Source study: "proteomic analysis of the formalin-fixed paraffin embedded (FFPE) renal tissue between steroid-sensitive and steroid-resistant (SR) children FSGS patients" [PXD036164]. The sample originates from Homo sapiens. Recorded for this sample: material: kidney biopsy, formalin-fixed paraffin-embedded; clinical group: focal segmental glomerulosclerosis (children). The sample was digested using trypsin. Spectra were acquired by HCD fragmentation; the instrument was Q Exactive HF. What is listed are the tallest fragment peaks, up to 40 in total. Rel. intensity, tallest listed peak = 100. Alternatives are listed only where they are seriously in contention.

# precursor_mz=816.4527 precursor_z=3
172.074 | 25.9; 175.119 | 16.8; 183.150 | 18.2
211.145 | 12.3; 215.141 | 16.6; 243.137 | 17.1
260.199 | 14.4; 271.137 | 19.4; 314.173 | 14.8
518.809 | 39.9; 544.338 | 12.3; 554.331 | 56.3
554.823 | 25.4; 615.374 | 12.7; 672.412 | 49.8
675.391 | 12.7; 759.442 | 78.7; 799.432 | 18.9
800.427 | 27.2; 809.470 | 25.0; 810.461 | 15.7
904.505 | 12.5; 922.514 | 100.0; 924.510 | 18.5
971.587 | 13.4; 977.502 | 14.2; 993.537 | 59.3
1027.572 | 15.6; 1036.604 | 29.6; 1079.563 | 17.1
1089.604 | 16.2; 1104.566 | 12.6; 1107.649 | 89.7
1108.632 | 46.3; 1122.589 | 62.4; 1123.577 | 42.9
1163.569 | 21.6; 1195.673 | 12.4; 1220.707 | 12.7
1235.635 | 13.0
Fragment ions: none made
Proposed sequence: no reliable match